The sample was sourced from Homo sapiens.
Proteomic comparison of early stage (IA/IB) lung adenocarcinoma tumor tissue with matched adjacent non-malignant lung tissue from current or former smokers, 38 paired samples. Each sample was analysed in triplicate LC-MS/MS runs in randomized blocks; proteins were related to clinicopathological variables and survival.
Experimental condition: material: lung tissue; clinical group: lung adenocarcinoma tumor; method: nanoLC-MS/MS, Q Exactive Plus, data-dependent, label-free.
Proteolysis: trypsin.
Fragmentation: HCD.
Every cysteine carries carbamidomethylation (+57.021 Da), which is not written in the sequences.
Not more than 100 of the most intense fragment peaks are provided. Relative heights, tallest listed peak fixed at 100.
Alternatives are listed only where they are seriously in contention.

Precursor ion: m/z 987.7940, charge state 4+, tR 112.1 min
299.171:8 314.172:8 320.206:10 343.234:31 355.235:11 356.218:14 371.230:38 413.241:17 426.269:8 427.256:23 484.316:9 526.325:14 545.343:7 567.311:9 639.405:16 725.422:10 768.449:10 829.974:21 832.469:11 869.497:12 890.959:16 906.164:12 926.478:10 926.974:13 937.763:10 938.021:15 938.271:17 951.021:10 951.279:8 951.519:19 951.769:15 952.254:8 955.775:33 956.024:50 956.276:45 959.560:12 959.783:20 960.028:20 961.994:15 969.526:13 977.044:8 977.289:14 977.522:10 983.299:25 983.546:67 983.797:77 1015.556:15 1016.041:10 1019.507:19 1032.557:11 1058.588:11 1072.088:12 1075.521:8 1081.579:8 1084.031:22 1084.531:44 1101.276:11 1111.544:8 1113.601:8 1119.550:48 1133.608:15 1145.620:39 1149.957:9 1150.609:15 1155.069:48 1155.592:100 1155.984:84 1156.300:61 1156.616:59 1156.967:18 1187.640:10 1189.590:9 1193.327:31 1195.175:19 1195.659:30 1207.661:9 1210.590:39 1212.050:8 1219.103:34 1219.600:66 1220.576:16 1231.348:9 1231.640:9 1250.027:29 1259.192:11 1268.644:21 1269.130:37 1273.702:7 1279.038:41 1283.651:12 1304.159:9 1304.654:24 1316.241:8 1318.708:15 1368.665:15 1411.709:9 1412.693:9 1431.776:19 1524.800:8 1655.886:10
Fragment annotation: 983.797 (precursor-NH3^4+ isotope), 983.546 (precursor-NH3^4+), 1279.038 (y33^3+), 1145.620 (y19^2+), 371.230 (b4), 343.234 (a4), 1193.327 (y30^3+), 1250.027 (y32^3+), 983.299 (precursor-H2O^4+), 829.974 (b15^2+), 951.519 (y16^2+ isotope), 1431.776 (b13), 639.405 (y5), 1015.556 (y17^2+), 1318.708 (b12), 1133.608 (y9), 1072.088 (y18^2+), 869.497 (y7), 906.164 (b24^3+), 1101.276 (y28^3+), 1259.192 (y21^2+), 1032.557 (y8), 951.021 (y16^2+), 320.206 (y5^2+), 768.449 (y6), 567.311 (y9^2+), 484.316 (b5)
Likeliest peptide: ISGLIYEETRGVLKVFLENVIRDAVTYTEHAKRK
Conf.: 0.99
Modified residues: none
Formula: C178H291N49O52
Theoretical neutral mass: 3947.1633 Da
Error: -4.1 ppm
Cleavages seen: 17 of 33
Protein: Histone H4 (H4C1, P62805)
Species: Homo sapiens
Order taken from the database: G3-L4, E7-V12, K14-V15, N19-A24, H30-K34